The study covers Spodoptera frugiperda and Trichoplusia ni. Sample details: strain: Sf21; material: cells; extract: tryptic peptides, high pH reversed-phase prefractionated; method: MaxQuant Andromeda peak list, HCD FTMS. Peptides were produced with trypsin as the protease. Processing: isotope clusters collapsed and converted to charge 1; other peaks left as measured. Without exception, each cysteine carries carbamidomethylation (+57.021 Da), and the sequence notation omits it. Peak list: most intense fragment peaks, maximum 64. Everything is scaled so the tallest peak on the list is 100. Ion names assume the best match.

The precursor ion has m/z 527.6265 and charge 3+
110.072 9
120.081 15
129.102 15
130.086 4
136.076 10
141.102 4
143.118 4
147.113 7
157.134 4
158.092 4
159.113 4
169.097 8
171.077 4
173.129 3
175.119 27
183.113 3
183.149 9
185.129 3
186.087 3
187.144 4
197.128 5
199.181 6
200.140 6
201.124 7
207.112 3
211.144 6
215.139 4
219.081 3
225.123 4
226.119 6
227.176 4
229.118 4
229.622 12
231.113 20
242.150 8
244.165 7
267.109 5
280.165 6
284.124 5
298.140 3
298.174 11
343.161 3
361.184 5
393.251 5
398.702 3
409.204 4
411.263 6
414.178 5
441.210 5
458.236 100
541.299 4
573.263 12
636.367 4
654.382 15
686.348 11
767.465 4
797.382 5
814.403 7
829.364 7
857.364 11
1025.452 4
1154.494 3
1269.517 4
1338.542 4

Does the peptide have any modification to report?
No.

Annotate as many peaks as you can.
internal-PA-CO 141.102, y1-NH3 158.092, internal-PA 169.097, internal-LS-CO 173.129, y1 175.119, internal-LS-H2O 183.113, internal-PL-CO 183.149, internal-IL-CO 199.181, internal-LS 201.124, internal-PL 211.144, b2-H2O 226.119, internal-IL 227.176, internal-LD 229.118, y4++ 229.622, internal-LQ 242.150, internal-PLS-H2O 280.165, internal-DPA 284.124, internal-PLS 298.174, y3 361.184, y7-H2O++ 398.702, internal-PLSI 411.263, y4-NH3 441.210, y4 458.236, b5 541.299, y5 573.263, b6-H2O 636.367, b6 654.382, y6 686.348, b7 767.465, y7-NH3 797.382, y7 814.403

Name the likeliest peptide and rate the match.
DKPLSILQLDPADR (0.99)

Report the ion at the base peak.
mz=458.236; ion=y4; description=the last 4 residues (PADR), charge 1+

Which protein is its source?
Microtubule-actin cross-linking factor 1 isoform X15 (LOC118277469, A0A9R0EX31, Spodoptera frugiperda), residues 15 to 28.

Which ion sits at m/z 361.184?
m/z 361.184, ion y3, the last 3 residues (ADR), charge 1+.

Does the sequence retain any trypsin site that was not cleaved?
Zero.